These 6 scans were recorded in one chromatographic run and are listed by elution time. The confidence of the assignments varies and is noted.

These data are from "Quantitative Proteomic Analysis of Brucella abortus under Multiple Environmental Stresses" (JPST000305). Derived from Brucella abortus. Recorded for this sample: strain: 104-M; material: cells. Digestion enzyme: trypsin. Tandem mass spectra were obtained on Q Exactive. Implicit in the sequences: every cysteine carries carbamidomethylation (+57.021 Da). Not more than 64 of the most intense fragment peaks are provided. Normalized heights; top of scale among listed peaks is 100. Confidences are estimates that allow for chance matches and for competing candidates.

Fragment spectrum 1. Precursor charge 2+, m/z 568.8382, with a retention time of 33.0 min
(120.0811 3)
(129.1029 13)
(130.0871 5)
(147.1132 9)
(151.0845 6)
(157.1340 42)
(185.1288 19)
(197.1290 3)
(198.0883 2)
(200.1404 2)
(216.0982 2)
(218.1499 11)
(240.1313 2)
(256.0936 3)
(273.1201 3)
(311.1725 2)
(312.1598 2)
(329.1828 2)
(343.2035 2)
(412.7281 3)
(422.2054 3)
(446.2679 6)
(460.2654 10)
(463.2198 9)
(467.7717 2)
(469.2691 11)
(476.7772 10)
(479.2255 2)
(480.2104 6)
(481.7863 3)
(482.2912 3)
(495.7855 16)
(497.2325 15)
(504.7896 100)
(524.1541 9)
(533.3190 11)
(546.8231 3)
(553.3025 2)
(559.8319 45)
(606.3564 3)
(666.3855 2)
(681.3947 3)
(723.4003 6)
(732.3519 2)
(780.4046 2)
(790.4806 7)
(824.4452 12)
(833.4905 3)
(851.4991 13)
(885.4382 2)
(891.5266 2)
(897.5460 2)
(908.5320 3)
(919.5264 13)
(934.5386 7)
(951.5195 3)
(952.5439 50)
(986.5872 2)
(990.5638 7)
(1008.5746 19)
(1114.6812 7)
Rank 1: unidentified

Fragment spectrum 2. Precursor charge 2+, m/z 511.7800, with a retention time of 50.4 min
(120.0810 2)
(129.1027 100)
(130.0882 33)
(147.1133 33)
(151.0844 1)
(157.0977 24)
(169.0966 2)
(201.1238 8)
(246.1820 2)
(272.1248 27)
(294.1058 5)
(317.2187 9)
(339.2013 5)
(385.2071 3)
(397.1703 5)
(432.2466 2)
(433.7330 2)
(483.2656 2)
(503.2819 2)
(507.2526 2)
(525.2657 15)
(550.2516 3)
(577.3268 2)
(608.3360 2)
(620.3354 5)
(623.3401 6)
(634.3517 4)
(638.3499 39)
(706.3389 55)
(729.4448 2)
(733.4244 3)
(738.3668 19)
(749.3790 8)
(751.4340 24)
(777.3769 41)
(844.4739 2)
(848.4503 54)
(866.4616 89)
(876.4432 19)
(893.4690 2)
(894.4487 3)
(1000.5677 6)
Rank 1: GVDILADAVK with a sodium ion in place of a proton (+21.982 Da) (unlocalised) [0.90]
Assigned peaks: {"147.1133": "y1", "246.1820": "y2", "317.2187": "y3", "525.2657": "y5", "638.3499": "y6", "751.4340": "y7", "866.4616": "y8", "433.7330": "y8^2", "483.2656": "y9^2", "157.0977": "b2", "272.1248": "b3", "385.2071": "b4", "706.3389": "b7", "777.3769": "b8", "876.4432": "b9", "130.0882": "y1-17", "507.2526": "y5-18", "620.3354": "y6-18", "733.4244": "y7-18", "848.4503": "y8-18", "129.1027": "a2", "749.3790": "a8"}

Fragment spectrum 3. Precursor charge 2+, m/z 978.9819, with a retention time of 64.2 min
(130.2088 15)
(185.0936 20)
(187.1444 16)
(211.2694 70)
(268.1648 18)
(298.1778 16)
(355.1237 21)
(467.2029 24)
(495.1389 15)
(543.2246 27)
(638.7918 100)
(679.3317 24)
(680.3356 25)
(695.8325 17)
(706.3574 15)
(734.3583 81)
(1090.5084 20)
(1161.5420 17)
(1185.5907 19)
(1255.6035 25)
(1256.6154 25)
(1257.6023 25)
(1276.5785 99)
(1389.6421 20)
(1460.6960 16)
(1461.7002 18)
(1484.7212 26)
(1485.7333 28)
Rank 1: ANSGHPGLPMGAADIATTLY [0.90]
Elemental formula: C85H133N23O28S
Mass error: +4.2 ppm
Assigned peaks: {"467.2029": "b5", "734.3583": "b8", "1090.5084": "b12", "1161.5420": "b13", "1276.5785": "b14", "638.7918": "b14^2", "1389.6421": "b15", "1460.6960": "b16", "268.1648": "internal PGL", "543.2246": "internal PMGAAD", "1461.7002": "b16 isotope"}

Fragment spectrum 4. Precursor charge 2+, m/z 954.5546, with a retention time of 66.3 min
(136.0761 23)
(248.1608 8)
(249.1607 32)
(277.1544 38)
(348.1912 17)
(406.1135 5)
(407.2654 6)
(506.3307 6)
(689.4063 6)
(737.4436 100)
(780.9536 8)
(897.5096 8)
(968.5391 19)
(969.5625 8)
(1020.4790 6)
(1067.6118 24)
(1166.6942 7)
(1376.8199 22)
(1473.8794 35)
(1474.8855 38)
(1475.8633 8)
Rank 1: YLASPPLVVAHALAGTVTK [0.99]
Elemental formula: C89H146N22O24
Mass error: +3.5 ppm
Assigned peaks: {"248.1608": "y2", "689.4063": "y7", "897.5096": "y9", "968.5391": "y10", "1067.6118": "y11", "1166.6942": "y12", "1376.8199": "y14", "1473.8794": "y15", "737.4436": "y15^2", "780.9536": "y16^2", "277.1544": "b2", "348.1912": "b3", "249.1607": "a2", "407.2654": "internal PPLV", "506.3307": "internal PPLVV", "136.0761": "immonium Y", "1474.8855": "y15 isotope"}

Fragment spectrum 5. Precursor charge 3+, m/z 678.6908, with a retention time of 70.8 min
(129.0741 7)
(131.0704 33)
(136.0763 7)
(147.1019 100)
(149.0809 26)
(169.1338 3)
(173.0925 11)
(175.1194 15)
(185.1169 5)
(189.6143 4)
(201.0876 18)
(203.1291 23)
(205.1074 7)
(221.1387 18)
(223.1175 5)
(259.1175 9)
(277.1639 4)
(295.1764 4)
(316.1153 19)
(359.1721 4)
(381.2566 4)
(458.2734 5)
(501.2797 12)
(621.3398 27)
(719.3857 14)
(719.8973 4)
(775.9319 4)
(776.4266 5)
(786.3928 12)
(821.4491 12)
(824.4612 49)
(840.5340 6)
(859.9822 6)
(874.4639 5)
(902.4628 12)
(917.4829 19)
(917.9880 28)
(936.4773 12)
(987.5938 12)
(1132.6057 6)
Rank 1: unknown

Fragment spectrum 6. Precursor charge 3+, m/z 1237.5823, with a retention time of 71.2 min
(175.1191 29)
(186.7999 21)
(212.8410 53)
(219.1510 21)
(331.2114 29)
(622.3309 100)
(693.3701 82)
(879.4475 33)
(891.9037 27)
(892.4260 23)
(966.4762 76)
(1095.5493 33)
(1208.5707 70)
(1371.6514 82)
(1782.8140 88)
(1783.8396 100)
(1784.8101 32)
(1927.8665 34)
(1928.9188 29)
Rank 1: FVGETPWAHLDVAGTAMGSPANEYNQSWASGFGVR as its M+1 isotope [0.90]
Elemental formula: C166H237N45O51S
Assigned peaks: {"175.1191": "y1", "331.2114": "y3", "622.3309": "y6", "693.3701": "y7", "879.4475": "y8", "966.4762": "y9", "1208.5707": "y11", "1371.6514": "y12", "1782.8140": "y16", "891.9037": "y16^2", "1783.8396": "b17", "892.4260": "b17^2", "1927.8665": "b19", "219.1510": "a2"}